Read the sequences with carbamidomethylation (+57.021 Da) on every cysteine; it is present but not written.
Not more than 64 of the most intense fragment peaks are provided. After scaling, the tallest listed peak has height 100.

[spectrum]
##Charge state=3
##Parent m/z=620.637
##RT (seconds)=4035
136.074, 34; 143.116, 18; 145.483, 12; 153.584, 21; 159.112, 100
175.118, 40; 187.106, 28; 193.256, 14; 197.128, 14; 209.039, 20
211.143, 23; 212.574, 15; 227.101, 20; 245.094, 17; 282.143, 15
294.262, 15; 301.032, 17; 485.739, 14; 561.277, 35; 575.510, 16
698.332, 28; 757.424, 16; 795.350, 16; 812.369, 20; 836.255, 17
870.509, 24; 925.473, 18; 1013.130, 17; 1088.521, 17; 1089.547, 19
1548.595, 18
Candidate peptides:
1. SVQGLDTAYLNHWAER: 0.90
Mods: none
Explained intensity: 46%
Source protein: Nucleotidyltransferase family protein (NITMOv2_3330, A0A0K2GFJ0)
Taxon: Nitrospira moscoviensis
Observed mass: 1858.889 Da
Order not fixed by the main ion series: S1-V2, Q3-A8, Y9-L10, W13-E15
Peak identities: 175.118 = y1, 561.277 = y4, 698.332 = y5, 812.369 = y6, 1088.521 = y8, 187.106 = b2, 795.350 = y6-NH3, 159.112 = a2, 136.074 = Imm-Y

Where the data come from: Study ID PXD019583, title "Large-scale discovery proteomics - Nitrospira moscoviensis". The sample was sourced from Nitrospira moscoviensis. Sample details: run type: fraction series; strain: M-1; genome: NZ_CP011801.1; material: cells; medium: NOB mineral salts medium with nitrite; setting: membrane bioreactor, steady state; extract: soluble protein fraction, high pH reversed-phase fractionated; fraction: high pH fraction 5. Proteins were cut into peptides with trypsin. Instrument = Q Exactive.